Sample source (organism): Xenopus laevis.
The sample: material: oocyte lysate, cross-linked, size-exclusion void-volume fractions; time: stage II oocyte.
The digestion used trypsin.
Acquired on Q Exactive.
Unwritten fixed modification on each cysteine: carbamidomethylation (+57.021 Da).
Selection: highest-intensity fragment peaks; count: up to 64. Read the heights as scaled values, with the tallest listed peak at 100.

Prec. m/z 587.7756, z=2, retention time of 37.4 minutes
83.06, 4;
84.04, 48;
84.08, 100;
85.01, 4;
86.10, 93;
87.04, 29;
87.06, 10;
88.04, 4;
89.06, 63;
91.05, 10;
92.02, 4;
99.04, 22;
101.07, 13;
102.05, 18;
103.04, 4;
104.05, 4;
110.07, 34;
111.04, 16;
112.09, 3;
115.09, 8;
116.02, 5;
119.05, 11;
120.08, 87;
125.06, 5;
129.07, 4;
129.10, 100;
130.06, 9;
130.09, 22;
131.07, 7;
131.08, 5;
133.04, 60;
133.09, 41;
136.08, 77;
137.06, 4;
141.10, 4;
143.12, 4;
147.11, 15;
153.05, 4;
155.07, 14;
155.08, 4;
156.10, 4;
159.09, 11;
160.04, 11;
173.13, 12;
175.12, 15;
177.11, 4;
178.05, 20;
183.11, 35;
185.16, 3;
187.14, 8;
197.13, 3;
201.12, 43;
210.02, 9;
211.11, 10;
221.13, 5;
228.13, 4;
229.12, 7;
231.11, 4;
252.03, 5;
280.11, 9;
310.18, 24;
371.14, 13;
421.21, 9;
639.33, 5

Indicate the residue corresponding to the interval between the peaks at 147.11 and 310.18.
Gap: 163.07 | Match: tyrosine (Y) | Residue mass: 163.06

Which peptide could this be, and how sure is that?
  EVCFTVEYK 98%

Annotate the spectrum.
84.08 [K-NH3 immonium]; 129.10 [y1-H2O+]; 120.08 [F immonium]; 136.08 [Y immonium]; 133.04 [C(cam) immonium]; 84.04 [E-H2O immonium]; 201.12 [a2+]; 310.18 [y2+]; 130.09 [y1-NH3+]; 102.05 [a1+]; 147.11 [y1+]; 371.14 [b3-H2O+]; 211.11 [b2-H2O+]; 421.21 [y3-H2O+]; 229.12 [b2+]; 639.33 [y5+]

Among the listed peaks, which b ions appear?
b2.

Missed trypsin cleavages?
No site was missed.

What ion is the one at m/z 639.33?
Ion y5+ is the peak at m/z 639.33: the last 5 residues (TVEYK), charge 1+.

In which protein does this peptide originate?
Staphylococcal nuclease domain-containing protein (snd1.L, A0A8J0ULR2), residues 90 to 98 (not unique: other genes encoding it, 3).